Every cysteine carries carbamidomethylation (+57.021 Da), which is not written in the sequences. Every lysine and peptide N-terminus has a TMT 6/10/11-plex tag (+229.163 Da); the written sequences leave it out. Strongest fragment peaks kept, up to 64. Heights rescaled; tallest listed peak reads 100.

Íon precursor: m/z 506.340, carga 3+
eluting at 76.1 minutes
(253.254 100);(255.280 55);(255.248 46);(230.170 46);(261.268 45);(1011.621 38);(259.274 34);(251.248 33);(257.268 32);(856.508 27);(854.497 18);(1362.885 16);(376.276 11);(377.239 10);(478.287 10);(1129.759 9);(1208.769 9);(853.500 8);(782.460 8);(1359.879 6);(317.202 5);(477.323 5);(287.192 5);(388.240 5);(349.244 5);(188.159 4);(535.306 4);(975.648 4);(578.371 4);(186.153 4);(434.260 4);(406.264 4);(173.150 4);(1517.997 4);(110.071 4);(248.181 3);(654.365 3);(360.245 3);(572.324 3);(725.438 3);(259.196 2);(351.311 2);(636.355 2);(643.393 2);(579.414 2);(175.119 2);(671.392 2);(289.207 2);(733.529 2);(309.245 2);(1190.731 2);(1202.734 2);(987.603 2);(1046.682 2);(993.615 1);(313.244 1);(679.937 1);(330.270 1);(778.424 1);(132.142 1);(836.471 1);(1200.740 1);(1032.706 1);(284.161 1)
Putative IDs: {"SAPSVIKK": "fairly high, 90%"}
Share of listed intensity explained: 13% | Backbone bonds with an ion: 7 of 7 | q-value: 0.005 | Protein match: 60S ribosomal protein L7a (MGAL_10B087486, A0A8B6FKT0) | Protein positions: 13-20 | Organism: Mytilus galloprovincialis | Specificity: one end was not made by the enzyme | Order not fixed by the main ion series: none
Peak identities:
230.170 → whole tag
289.207 → a1
317.202 → b1
360.245 → a2
376.276 → y1
388.240 → b2
572.324 → b4
643.393 → a5
671.392 → b5
733.529 → y2
1032.706 → y5
1129.759 → y6

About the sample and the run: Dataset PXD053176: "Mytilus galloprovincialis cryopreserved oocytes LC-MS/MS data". The sample analysed here came from Mytilus galloprovincialis. Sample conditions: material: oocytes; multiplexed conditions: seawater control, DMSO 1.5 M, ethylene glycol 1.5 M, each cryoprotectant with flash freezing or monitored slow freezing; fraction: 7. Cleavage enzyme: trypsin. Measured on LTQ Orbitrap Elite.